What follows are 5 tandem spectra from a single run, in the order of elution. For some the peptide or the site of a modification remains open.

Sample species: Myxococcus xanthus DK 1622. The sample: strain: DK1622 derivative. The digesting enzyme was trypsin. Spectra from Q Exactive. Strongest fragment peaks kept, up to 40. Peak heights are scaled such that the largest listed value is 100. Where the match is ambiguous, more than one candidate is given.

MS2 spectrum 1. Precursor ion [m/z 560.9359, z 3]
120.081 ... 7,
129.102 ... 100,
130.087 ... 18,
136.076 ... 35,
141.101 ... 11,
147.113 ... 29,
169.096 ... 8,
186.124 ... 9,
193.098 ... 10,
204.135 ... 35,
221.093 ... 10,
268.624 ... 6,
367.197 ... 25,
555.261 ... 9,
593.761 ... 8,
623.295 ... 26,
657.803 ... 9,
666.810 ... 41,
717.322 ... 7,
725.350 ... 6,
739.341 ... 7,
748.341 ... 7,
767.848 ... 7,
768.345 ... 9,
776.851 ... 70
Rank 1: NLREAFAFC(cam)DFYK, probability 0.40; FEGC(cam)FHGAGDPFLVK, probability 0.05
More than one sequence is compatible with the scan.
Interpreted peaks, taking the likeliest candidate:
mz,ion
120.081,Imm-F
129.102,y1-H2O
130.087,y1-NH3
136.076,Imm-Y
147.113,y1
555.261,b9++
767.848,b12++
768.345,b12++ 13C

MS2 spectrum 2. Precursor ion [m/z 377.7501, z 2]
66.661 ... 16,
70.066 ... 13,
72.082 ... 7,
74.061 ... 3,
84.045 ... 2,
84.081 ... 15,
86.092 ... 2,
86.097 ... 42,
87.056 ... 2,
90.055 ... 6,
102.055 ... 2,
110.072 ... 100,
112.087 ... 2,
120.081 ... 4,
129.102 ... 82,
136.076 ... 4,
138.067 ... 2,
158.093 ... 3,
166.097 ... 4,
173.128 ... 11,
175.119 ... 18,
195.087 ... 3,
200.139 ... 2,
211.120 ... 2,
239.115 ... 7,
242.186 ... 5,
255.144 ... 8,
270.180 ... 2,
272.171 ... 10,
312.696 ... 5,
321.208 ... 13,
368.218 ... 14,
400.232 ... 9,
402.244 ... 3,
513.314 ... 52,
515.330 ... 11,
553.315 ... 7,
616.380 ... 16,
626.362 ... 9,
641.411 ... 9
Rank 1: LKPAAVR, probability 0.25
Interpreted peaks:
mz,ion
70.066,Imm-P
72.082,Imm-V
84.081,Imm-K-NH3
86.097,Imm-L/I
112.087,Imm-R-NH3
158.093,y1-NH3
175.119,y1
242.186,b2
312.696,y6-NH3++
321.208,y6++
513.314,y5
641.411,y6

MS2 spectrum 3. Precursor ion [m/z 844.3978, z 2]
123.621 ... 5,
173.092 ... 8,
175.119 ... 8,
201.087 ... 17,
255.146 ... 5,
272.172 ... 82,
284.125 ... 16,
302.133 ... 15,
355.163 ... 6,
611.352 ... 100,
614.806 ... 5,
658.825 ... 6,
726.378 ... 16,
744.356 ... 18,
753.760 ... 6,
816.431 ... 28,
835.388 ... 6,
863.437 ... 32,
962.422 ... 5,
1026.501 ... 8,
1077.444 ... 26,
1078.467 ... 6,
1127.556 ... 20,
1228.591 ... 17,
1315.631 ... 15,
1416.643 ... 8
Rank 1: AETASTTYHDPLEPR, probability 0.90
Cleavages seen: 11 of 14
Interpreted peaks:
mz,ion
173.092,a2
175.119,y1
201.087,b2
255.146,y2-NH3
272.172,y2
284.125,b3-H2O
302.133,b3
355.163,b4-H2O
611.352,y5
614.806,y10++
726.378,y6
744.356,y13++
835.388,parent-H2O++
863.437,y7
962.422,b9
1026.501,y8
1077.444,b10
1127.556,y9
1228.591,y10
1315.631,y11
1416.643,b13

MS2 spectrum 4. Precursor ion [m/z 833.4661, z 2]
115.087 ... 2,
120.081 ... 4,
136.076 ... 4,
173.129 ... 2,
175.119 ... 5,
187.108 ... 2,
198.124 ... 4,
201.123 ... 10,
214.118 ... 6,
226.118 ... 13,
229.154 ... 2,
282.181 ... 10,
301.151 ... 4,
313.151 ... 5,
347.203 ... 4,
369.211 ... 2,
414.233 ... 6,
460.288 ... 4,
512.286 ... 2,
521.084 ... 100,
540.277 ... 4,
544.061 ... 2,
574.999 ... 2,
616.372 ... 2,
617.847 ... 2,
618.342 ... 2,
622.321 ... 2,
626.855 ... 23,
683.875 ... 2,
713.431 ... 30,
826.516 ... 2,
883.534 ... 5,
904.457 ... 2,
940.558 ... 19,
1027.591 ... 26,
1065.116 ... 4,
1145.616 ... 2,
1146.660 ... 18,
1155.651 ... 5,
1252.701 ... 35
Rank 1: LSVNPQSGGLPGVLATR, probability 0.90
Cleavages seen: 13 of 16
Interpreted peaks:
mz,ion
173.129,a2
175.119,y1
187.108,SV internal
198.124,PQ-CO internal
201.123,b2
214.118,VN internal
226.118,PQ internal
282.181,b3-H2O
301.151,SVN internal
313.151,PQS internal
347.203,y3
414.233,b4
460.288,y4
540.277,PQSGGL internal
616.372,y6
617.847,y13-H2O++
618.342,y13-NH3++
622.321,b6-NH3
626.855,y13++
683.875,y14++
713.431,y7
826.516,y8
883.534,y9
940.558,y10
1027.591,y11
1155.651,y12
1252.701,y13

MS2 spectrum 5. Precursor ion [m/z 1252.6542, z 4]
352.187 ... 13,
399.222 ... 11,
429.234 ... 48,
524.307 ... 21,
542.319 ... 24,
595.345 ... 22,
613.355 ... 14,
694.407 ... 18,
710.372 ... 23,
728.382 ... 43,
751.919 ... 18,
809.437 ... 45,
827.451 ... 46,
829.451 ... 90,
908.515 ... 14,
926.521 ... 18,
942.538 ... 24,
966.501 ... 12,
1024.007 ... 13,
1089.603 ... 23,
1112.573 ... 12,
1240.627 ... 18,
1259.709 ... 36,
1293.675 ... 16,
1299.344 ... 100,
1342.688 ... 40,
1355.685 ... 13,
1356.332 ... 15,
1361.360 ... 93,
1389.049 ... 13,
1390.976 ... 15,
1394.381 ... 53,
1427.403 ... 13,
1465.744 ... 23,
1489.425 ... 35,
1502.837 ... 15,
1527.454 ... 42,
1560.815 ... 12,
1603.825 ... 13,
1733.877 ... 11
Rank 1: unidentified